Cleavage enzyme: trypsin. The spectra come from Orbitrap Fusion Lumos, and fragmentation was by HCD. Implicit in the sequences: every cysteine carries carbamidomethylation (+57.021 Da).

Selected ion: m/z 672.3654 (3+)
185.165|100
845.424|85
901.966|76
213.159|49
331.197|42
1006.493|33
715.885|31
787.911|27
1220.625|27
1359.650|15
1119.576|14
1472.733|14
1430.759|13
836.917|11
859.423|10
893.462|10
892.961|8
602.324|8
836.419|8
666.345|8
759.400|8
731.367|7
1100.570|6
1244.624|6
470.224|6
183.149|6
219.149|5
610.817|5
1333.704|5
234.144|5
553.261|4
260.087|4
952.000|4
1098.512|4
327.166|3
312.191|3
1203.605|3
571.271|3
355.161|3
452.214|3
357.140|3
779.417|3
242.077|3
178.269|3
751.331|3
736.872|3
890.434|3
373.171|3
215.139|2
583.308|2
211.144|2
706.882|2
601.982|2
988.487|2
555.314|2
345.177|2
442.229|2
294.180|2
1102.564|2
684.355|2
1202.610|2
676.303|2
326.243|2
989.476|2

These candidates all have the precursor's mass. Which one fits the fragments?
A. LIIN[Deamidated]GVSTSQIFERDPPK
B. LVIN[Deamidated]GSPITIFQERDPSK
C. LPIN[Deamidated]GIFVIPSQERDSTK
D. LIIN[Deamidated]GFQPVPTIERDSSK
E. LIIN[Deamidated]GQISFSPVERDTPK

Pick B, LVIN[Deamidated]GSPITIFQERDPSK. Matched b and y fragment ions: 0 for A, 18 for B, 1 for C, 1 for D and 0 for E.

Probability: 99%
Fragment assignments: internal PI-CO 183.149; a2 185.165; internal PI 211.144; b2 213.159; internal IT 215.139; y2 234.144; internal N[Deamidated]GS-H2O 242.077; internal N[Deamidated]GS 260.087; internal PIT-H2O 294.180; internal PIT 312.191; b3 326.243; y3 331.197; internal N[Deamidated]GSP 357.140; internal IN[Deamidated]GS 373.171; y5 602.324; y10²⁺ 610.817; y12-H2O²⁺ 706.882; y12²⁺ 715.885; y6 731.367; y13²⁺ 759.400; y14²⁺ 787.911; y15-H2O²⁺ 836.419; y15-NH3²⁺ 836.917; y15²⁺ 845.424; y7 859.423; y16-H2O²⁺ 892.961; y16-H2O²⁺ 13C 893.462; y16²⁺ 901.966; y8-H2O 988.487; y8-NH3 989.476; y8 1006.493; y9 1119.576; y10-H2O 1202.610; y10-NH3 1203.605; y10 1220.625; y11 1333.704; y12 1430.759